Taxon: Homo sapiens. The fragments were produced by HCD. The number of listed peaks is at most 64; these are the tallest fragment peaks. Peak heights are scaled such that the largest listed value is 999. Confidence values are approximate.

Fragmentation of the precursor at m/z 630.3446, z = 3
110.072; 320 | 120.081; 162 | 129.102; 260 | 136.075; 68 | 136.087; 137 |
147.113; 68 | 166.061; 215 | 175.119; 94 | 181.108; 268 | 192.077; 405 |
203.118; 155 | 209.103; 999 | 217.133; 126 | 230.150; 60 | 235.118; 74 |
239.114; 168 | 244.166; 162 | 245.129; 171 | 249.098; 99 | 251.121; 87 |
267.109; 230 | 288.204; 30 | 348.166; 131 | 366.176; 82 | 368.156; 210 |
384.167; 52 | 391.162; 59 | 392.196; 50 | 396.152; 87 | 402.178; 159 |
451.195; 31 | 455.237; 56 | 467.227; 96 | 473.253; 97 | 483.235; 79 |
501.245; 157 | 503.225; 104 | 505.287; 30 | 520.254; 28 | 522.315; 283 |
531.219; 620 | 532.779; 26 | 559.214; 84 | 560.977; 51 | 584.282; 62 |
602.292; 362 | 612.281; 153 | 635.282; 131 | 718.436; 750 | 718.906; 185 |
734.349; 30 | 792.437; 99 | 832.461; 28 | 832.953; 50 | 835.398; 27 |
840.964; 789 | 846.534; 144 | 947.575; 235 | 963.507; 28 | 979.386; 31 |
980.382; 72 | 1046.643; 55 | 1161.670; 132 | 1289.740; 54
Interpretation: AHPFFQDVTKPVPHLR
Confidence: 99%
Theoretical neutral mass: 1888.0108 Da
Explained intensity: 52%
Bond coverage: 12 of 15
Source protein: Cyclin-dependent kinase 2 (CDK2, P24941)
Position in protein: 282-297
Protein's organism: Homo sapiens
Precursor neutral mass: 1888.012 Da
Stretches of unproven order: A1-H2, P11-V12, P13-H14
Annotated peaks:
110.07	immonium H
120.08	immonium F
175.12	y1
181.11	a2
209.10	b2
217.13	int. PF-CO
230.15	int. TK
235.12	int. HP
245.13	int. PF
288.20	y2
391.16	int. FQD
392.20	int. PFF
505.29	y4-NH3
520.25	int. PFFQ
522.32	y4
560.98	y14+++
635.28	int. PFFQD
718.44	y6
718.91	y12++
734.35	int. PFFQDV
792.44	y13++
840.96	y14++
846.53	y7
947.58	y8
1046.64	y9
1161.67	y10
1289.74	y11